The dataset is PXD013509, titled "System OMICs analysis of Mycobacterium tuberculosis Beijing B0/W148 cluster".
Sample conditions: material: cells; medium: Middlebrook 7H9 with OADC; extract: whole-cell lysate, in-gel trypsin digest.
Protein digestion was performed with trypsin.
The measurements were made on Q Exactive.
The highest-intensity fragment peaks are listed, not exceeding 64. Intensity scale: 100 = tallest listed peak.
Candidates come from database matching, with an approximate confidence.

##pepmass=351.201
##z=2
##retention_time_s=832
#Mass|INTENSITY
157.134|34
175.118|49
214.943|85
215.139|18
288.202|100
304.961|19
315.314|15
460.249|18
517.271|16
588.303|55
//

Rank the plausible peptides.
- LAGVADR	firm, 99%

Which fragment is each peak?
175.118 is y1, 460.249 is y4, 517.271 is y5, 588.303 is y6, 157.134 is a2

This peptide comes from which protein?
Ribosome maturation factor RimM (rimM, P9WH19), residues 70 to 76; the same sequence is also encoded elsewhere (other genes: 1).